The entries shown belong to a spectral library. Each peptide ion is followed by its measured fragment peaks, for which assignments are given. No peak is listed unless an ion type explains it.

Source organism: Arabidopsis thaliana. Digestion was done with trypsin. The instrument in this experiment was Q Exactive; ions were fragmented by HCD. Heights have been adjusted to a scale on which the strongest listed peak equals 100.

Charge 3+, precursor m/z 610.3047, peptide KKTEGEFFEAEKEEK
129.102, 100 [b(2)++]
130.086, 13 [y(1)-NH3+]
147.113, 23 [y(1)+]
257.196, 15 [b(2)+]
258.144, 31 [y(2)-H2O+]
267.147, 16 [y(4)++]
276.154, 21 [y(2)+]
367.191, 16 [y(6)++]
387.187, 15 [y(3)-H2O+]
405.196, 16 [y(3)+]
422.703, 13 [y(7)-H2O++]
505.245, 15 [y(8)++]
533.294, 25 [y(4)+]
578.776, 12 [y(9)++]
604.632, 23 [precursor-NH3+++]
662.337, 22 [y(5)+]
671.815, 12 [y(11)++]
673.352, 18 [b(6)+]
733.371, 71 [y(6)+]
777.861, 17 [y(13)-H2O++]
786.856, 44 [y(13)++]
820.417, 45 [b(7)+]
841.901, 18 [b(14)++]
844.401, 14 [y(7)-H2O+]
850.901, 37 [y(14)++]
862.413, 65 [y(7)+]
967.486, 15 [b(8)+]
1009.482, 29 [y(8)+]
1156.554, 15 [y(9)+]
ID confidence: 0.99